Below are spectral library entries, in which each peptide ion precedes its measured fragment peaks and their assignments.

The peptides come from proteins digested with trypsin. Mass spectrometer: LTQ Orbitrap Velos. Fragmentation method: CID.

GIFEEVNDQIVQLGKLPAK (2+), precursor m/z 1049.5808
315.203	16	y3
428.285	19	y4
568.272	8	?
576.262	7	b5
613.403	31	y6
675.340	12	b6
726.487	22	y7
758.420	9	?
761.950	10	y14^2
826.471	11	y15^2
834.350	32	?
837.520	16	y8-17
854.545	31	y8
855.536	13	?
891.503	8	?
904.403	19	b8
933.418	15	?
953.614	36	y9
964.528	17	y17^2
967.151	7	?
973.511	6	?
981.483	14	?
981.819	18	?
982.468	7	?
991.826	51	?
992.159	100	?
992.494	88	?
1030.502	7	?
1032.596	10	?
1033.466	7	?
1066.698	11	y10
1080.488	11	?
1101.086	13	?
1128.526	8	b10-17
1135.577	6	?
1145.541	13	b10
1151.531	9	?
1157.622	9	?
1177.733	9	y11-17
1194.757	45	y11
1204.103	9	?
1222.129	15	?
1222.650	14	?
1227.597	7	b11-17
1244.618	13	b11
1245.636	9	?
1266.652	8	?
1267.660	8	?
1288.666	7	?
1289.161	13	?
1309.805	11	?
1353.655	25	?
1369.604	12	?
1372.676	7	b12
1373.656	6	?
1423.827	35	y13
1471.720	6	?
1485.763	18	b13
1487.739	20	?
1522.895	11	y14
1670.877	10	b15
1765.934	7	b16-18
1766.947	16	b16-17
1783.954	53	b16
Posterior probability: 0.99